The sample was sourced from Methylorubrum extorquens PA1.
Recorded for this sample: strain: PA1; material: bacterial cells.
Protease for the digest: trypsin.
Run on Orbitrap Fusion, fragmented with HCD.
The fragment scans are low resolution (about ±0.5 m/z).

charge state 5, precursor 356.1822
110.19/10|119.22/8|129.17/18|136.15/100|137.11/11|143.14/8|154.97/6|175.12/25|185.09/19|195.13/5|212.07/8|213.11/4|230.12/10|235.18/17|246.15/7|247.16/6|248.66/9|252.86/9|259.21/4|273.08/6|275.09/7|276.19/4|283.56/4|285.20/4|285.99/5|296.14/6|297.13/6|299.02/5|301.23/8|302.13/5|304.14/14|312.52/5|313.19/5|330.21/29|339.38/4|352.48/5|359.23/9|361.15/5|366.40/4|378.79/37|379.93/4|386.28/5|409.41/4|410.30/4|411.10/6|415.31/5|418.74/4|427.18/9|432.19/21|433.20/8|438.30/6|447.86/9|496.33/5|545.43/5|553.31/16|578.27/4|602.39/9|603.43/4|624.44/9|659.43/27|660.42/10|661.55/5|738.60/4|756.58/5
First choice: VYYHHTGYPGGIKER
Estimated confidence: 99%
Mass error: +0.1 ppm
Explained intensity: 51%
Bonds covered: 7 of 14
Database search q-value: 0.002
Protein's organism: Methylorubrum extorquens
Precursor neutral mass: 1775.875 Da
Order not shown by the fragments: V1-Y8
Peak labels:
  175.12 y1
  304.14 y2
  432.19 y3
  545.43 y4
  602.39 y5
  659.43 y6
  330.21 y6^2
  756.58 y7
  378.79 y7^2
  252.86 y7^3
  235.18 a2
  110.19 imm. H
  136.15 imm. Y
  433.20 y3+i
  603.43 y5+i
  660.42 y6+i